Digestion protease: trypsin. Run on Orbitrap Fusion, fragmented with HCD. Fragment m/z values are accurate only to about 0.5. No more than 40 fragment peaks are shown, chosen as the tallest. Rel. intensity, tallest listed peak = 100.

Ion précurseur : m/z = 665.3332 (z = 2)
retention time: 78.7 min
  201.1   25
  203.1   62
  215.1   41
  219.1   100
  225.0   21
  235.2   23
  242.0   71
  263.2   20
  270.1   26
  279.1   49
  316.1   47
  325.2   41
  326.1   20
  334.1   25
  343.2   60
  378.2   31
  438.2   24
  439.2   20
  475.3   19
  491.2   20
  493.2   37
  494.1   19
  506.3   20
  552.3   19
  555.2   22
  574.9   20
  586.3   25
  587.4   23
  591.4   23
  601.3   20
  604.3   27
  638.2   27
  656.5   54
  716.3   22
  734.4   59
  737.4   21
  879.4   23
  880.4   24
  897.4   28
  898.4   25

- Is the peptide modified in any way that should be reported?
  No, nothing to report.

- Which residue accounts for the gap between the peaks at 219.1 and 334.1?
  The difference is 115.0, which corresponds to aspartate (D), residue mass 115.0.

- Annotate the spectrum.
  219.1 y2, 334.1 y3, 242.0 b2, 343.2 b3, 734.4 b6, 897.4 b7, 201.1 y2-H2O, 316.1 y3-H2O, 225.0 b2-NH3, 325.2 b3-H2O, 438.2 b4-H2O, 601.3 b5-H2O, 716.3 b6-H2O, 879.4 b7-H2O, 880.4 b7-NH3, 591.4 a5, 656.5 p-H2O(2+)

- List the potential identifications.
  {"IQTLYDYVDSL": "99%"}

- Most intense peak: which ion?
  You are looking at y2 at m/z 219.1, which corresponds to the last 2 residues (SL), charge 1+.

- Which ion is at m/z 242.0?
  The ion observed at m/z 242.0 is b2. It represents the first 2 residues (IQ), charge 1+.